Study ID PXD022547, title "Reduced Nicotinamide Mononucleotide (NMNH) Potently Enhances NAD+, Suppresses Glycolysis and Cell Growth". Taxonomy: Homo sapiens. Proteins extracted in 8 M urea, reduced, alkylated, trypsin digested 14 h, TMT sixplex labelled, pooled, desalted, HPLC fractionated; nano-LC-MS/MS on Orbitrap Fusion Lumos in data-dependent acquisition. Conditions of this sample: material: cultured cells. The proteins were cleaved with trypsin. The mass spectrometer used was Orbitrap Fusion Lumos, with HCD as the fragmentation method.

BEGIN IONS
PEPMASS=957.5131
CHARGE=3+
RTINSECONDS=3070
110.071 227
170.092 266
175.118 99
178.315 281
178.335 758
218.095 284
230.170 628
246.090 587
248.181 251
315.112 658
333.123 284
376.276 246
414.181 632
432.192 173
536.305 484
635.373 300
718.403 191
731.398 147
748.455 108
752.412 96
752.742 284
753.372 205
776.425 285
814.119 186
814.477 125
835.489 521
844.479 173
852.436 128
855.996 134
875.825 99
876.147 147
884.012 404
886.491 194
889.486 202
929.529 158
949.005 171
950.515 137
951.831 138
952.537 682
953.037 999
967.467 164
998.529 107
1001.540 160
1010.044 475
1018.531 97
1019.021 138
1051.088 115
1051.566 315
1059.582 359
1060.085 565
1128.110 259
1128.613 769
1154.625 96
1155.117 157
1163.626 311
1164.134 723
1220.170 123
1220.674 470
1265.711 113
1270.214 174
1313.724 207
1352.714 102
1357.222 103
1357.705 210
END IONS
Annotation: y(1) +K(tmt) (376.276); y(2) +C(cam) (536.305); y(3) +V (635.373); y(4) +L (748.455); y(5) +S (835.489); y(6) +D (950.515); y(7) +T (1051.566); y(9) +TL (1265.711); y(10) +S (1352.714); y(12)++ +GK(tmt) (884.012); y(13)++ +H (952.537); y(14)++ +D (1010.044); y(15)++ +V (1059.582); y(16)++ +H (1128.110); y(17)++ +A (1163.626); y(18)++ +I (1220.170); b(2) +NM (246.090); b(3) +S (333.123); b(4) +V (432.192); b(7) +IAH (753.372); b(8) +V (852.436); b(9) +D (967.467); b(17)++ (1018.531); y(14)-NH3++ (1001.540); y(17)-H2O++ (1154.625); y(17)-NH3++ (1155.117); b(3)-H2O (315.112); b(4)-H2O (414.181); a(2) (218.095); precursor-NH3+++ (951.831); immonium H (110.071); intact tag (230.170); y(13)++ M+1 (953.037); y(15)++ M+1 (1060.085); y(17)++ M+1 (1164.134)
Best candidate: NMSVIAHVDHGK(tmt)STLTDSLVC(cam)K(tmt) (0.99)
Monoisotopic mass: 2869.5196 Da
Precursor error: -0.7 ppm
Explained intensity: 64%
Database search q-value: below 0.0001
Source protein: Elongation factor 2 (EEF2, P13639)
Position in protein: 21-42
Organism: Homo sapiens
Measured neutral mass: 2869.517 Da